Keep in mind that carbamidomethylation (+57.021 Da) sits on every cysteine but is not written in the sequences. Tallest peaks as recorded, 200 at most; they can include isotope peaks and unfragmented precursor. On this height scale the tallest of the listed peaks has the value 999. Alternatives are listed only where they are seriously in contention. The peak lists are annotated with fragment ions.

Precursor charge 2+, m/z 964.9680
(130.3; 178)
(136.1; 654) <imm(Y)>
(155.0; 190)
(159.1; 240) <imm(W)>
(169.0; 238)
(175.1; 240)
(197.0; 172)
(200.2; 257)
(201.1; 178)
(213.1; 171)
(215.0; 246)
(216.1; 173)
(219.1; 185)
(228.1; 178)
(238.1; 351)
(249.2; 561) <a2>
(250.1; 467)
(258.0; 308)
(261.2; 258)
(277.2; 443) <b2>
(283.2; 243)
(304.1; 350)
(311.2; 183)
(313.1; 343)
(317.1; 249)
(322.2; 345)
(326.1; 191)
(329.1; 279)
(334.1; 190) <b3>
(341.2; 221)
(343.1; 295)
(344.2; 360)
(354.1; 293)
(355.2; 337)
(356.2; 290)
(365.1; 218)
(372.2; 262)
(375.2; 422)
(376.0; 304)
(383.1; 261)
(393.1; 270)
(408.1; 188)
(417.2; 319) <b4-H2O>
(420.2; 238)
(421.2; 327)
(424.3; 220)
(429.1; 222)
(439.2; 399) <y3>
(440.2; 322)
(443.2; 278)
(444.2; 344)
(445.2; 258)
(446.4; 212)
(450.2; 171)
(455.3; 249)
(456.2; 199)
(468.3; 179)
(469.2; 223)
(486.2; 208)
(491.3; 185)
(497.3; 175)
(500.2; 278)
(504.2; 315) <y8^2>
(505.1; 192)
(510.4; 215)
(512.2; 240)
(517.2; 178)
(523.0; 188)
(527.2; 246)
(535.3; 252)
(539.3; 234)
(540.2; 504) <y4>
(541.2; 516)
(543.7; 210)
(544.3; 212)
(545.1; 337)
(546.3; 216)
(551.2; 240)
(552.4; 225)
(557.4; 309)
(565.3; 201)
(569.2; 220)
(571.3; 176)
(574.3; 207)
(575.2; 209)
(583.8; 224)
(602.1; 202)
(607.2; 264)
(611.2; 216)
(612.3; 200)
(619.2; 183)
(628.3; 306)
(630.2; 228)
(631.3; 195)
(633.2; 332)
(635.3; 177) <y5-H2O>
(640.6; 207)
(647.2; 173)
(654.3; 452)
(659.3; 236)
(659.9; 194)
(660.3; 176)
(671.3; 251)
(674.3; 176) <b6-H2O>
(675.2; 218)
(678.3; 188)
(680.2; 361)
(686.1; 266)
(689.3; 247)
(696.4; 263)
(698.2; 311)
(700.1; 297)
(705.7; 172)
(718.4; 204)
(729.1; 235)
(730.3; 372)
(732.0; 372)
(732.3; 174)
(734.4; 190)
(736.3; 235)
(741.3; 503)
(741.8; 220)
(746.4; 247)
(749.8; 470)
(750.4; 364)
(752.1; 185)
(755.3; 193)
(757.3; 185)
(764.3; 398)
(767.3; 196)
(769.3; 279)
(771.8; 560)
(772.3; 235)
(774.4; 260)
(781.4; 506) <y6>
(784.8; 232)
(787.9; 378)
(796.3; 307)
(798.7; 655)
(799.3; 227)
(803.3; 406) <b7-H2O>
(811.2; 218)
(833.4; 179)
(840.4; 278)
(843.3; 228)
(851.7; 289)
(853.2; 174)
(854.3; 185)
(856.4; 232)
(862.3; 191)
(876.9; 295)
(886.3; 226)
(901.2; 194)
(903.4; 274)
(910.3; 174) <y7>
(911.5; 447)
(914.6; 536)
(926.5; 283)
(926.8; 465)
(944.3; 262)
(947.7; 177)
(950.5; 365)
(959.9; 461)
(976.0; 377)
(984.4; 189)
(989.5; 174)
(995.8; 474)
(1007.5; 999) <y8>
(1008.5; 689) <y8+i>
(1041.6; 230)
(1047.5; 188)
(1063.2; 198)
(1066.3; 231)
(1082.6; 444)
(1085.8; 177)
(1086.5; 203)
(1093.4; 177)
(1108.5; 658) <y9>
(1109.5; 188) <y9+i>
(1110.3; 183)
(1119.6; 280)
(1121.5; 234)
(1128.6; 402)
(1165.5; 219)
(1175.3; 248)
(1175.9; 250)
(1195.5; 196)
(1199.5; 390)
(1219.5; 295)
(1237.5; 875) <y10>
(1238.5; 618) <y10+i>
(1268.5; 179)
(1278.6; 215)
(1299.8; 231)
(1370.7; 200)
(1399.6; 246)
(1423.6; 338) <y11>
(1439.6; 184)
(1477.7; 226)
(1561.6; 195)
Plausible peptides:
1. IYGTAWETPEQLTEYK, 99%
Chemical formula: C89H129N19O29
Calculated mass: 1927.9204 Da
Precursor mass error: +0.6 ppm
Backbone bonds with an ion: 10 of 15
Protein match: Threonine--tRNA ligase (thrS, Q115S7)
Species: Trichodesmium erythraeum
Observed mass: 1927.921 Da
Stretches of unproven order: I1-Y2, T4-A5, Q11-L12, E14-K16

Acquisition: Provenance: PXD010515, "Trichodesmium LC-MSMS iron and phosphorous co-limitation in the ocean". This sample is of Trichodesmium erythraeum IMS101 origin. Sample conditions: strain: IMS101. Protease used: trypsin. Instrument = Orbitrap Fusion. Low-resolution MS/MS; allow 0.5 m/z on fragment masses.